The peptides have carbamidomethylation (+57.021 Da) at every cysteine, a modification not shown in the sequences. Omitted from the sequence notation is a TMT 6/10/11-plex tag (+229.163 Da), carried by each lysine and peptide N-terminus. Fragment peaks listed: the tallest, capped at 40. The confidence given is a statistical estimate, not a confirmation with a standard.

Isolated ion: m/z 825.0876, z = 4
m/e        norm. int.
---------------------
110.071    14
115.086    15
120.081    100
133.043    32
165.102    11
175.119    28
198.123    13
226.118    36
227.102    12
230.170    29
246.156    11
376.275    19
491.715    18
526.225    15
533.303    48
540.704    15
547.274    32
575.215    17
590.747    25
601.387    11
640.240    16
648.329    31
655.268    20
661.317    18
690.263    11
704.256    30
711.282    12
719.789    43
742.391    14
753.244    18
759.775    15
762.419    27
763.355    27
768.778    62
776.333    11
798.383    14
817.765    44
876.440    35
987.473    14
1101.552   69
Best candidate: AMDNHS(+79.97)DS(+79.97)EEELAAFCPQLDDSTVAR
Confidence in the match: 0.99
Next best: none
Molecular formula: C126[13C]4H204N35[15N]O56P2S2
Monoisotopic mass: 3296.3243 Da
Intensity explained: 73%
Protein: Reticulophagy regulator 3 (RETREG3, Q86VR2)
Residues: 253-278
Taxon: Homo sapiens
Precursor neutral mass: 3296.321 Da
Residues the ladder does not order: A1-D3, S6-D7, S8-E10, L12-C16, P17-Q18, S22-V24
Fragment ions:
| m/z | ion |
|---|---|
| 175.119 | y1 |
| 246.156 | y2 |
| 533.303 | y5 |
| 648.329 | y6 |
| 763.355 | y7 |
| 876.440 | y8 |
| 1101.552 | y10 |
| 547.274 | b3 |
| 661.317 | b4 |
| 798.383 | b5 |
| 540.704 | b7++ |
| 753.244 | b10++ |
| 817.765 | b11++ |
| 987.473 | y9-NH3 |
| 491.715 | b7-H3PO4++ |
| 575.215 | b8-H3PO4++ |
| 704.256 | b10-H3PO4++ |
| 768.778 | b11-H3PO4++ |
| 198.123 | int(PQ-CO) |
| 226.118 | int(PQ) |
| 110.071 | Imm-H |
| 120.081 | Imm-F |
| 133.043 | Imm-C(cam) |
| 230.170 | intact tag |

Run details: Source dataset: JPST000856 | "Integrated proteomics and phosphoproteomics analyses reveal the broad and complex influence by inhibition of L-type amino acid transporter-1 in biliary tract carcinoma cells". Sample organism: Homo sapiens. Experimental condition: strain: KKU-055; material: biliary tract cancer cells; extract: IMAC phosphopeptide enrichment. Cleaved with trypsin. MS/MS acquired on Q Exactive.